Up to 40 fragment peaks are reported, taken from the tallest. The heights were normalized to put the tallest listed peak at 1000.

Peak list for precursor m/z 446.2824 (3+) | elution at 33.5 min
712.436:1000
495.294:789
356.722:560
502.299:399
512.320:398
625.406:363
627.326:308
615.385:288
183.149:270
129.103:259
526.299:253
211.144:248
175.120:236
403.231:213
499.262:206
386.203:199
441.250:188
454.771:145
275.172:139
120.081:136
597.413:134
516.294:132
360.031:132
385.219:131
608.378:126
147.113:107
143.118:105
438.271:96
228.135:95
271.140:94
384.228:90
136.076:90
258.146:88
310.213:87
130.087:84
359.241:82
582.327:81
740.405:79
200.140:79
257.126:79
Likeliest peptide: KLVGNIPLVQQK
ID confidence: near certain
Mods: none
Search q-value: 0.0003
Protein match: Collagen alpha-6(VI) chain isoform X1 (LOC100535278, A0AC58H351)
Observed mass: 1335.825 Da
Specificity: one end was not made by the enzyme
Order not shown by the fragments: K1-N5
Fragment ions:
147.113,y1 +K
275.172,y2 +Q
403.231,y3 +Q
502.299,y4 +V
615.385,y5 +L
712.436,y6 +P
356.722,y6++
512.320,b5
625.406,b6 +I
129.103,y1-H2O
130.087,y1-NH3
258.146,y2-NH3
385.219,y3-H2O
386.203,y3-NH3
495.294,b5-NH3
608.378,b6-NH3
597.413,a6
183.149,internal IP-CO
200.140,internal NI-CO
211.144,internal IP
228.135,internal NI
257.126,internal QQ
271.140,internal VGN
310.213,internal PLV
384.228,internal LVGN
438.271,internal NIPL

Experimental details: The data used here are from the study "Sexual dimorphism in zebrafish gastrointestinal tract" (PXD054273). The sample originates from Danio rerio. Label-free proteomics of the zebrafish gastrointestinal tract to identify proteins underlying sexual dimorphism in digestion, absorption and drug metabolism. The sample: material: gastrointestinal tract. Proteolysis was carried out with trypsin. MS2 spectra: HCD, acquired on Q Exactive HF.